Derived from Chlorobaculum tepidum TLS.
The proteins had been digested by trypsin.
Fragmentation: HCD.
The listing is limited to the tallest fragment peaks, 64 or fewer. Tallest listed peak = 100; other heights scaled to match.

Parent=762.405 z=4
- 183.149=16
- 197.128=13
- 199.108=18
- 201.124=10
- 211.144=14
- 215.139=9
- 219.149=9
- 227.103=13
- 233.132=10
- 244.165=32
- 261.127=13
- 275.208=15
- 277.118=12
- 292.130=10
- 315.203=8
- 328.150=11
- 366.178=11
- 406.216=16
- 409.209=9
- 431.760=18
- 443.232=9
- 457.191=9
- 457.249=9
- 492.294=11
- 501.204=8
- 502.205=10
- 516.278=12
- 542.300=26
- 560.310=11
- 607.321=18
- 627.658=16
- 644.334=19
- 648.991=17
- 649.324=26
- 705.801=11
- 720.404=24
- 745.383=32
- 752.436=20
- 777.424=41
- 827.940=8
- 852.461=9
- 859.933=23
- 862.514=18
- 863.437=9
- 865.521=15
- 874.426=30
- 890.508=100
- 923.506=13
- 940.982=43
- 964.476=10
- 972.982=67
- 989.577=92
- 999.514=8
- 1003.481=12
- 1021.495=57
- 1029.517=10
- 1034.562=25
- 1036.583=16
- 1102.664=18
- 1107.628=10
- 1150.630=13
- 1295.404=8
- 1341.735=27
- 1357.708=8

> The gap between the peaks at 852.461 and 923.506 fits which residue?
Difference 71.045, in line with alanine (A) (residue mass 71.037).

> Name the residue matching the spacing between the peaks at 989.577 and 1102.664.
The distance between the peaks is 113.087, which fits the residue mass of leucine or isoleucine (L/I), 113.084.

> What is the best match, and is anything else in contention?
AGLLHDIGLVLPETEM(+15.99)PHALAGMEFLKK
ID confidence: 99%
Also possible: -

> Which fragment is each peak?
* 183.149 = internal LP-28
* 199.108 = internal PE-28
* 211.144 = internal LP
* 227.103 = internal PE
* 275.208 = y2
* 277.118 = internal EF
* 328.150 = internal PET
* 366.178 = internal LHD
* 457.191 = internal PETE
* 492.294 = b5
* 607.321 = b6
* 648.991 = y17(3+)
* 649.324 = y17(3+)+i
* 720.404 = b7
* 777.424 = b8
* 827.940 = y15-64(2+)
* 852.461 = y7
* 859.933 = y15(2+)
* 862.514 = a9
* 890.508 = b9
* 923.506 = y8
* 940.982 = y17-64(2+)
* 964.476 = y17-17(2+)
* 972.982 = y17(2+)
* 989.577 = b10
* 1029.517 = y18(2+)
* 1036.583 = y9
* 1102.664 = b11
* 1107.628 = y10
* 1341.735 = y12

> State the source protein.
Ribonuclease Y (rny, Q8KEF5), residues 368 to 395.

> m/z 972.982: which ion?
The peak at m/z 972.982 is assigned to y17(2+), which represents the last 17 residues (PETEMPHALAGMEFLKK), charge 2+.

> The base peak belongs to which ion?
m/z 890.508 represents b9, namely the first 9 residues (AGLLHDIGL), charge 1+.

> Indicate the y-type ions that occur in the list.
y2, y7, y8, y9, y10, y12, y15, y17 and y18.